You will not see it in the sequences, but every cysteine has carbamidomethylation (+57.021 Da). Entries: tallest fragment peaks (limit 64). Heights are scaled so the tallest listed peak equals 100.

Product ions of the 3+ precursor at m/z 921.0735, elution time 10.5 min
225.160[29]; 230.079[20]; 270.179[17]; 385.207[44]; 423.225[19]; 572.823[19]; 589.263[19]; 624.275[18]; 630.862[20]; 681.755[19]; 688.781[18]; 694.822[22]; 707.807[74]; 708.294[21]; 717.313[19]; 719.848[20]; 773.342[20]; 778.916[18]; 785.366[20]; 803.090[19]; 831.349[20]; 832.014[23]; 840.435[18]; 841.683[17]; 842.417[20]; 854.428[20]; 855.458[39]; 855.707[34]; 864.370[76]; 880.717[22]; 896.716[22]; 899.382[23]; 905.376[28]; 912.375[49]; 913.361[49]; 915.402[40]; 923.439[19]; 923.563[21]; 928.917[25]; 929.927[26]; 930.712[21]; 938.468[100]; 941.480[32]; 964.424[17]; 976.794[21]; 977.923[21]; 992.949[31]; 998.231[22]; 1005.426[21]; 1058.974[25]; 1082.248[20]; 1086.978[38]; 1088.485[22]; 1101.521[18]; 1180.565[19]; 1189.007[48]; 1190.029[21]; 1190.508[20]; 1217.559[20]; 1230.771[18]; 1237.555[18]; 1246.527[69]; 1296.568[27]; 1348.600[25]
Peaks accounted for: y(3) +FEK = 423.225 | y(8) = 938.468 | y(9) +Y = 1101.521 | y(15)²⁺ = 928.917 | y(16)²⁺ +Q = 992.949 | y(18)²⁺ +GM = 1086.978 | y(20)²⁺ +GM[Oxidation] = 1189.007 | y(21)²⁺ +D = 1246.527 | y(21)³⁺ = 831.349 | y(22)³⁺ +V = 864.370 | b(3) +GLV = 270.179 | b(4) +D = 385.207 | b(6) +GM[Oxidation] = 589.263 | b(9) +GMQ = 905.376 | b(13)²⁺ = 707.807 | b(14)²⁺ +M = 773.342 | b(16)²⁺ +DY = 912.375 | y(5)-NH3 = 624.275 | precursor-NH3³⁺ = 915.402
Leading candidate: GLVDGM[Oxidation]GMQSHWVMDYPSISMFEK, probable, 90%
Elemental formula: C121H181N29O37S4
Matched intensity: 43%
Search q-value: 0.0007
Protein: Beta-xylanase (Cthe_1838, A3DGI0)
Species: Acetivibrio thermocellus
Observed mass: 2760.199 Da
Residues whose order the peaks leave open: G1-L2, G5-M6, G7-M8, S10-V13, P17-M21, F22-K24

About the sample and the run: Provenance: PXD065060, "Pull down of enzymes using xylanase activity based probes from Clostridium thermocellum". The material is from Acetivibrio thermocellus DSM 2360. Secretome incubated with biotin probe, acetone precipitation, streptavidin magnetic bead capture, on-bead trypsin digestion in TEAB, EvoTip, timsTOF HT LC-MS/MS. The sample: strain: DSM 2360; material: secretome; medium: MTC medium with cellobiose. The proteins underwent trypsin digestion. Spectrometer: timsTOF HT.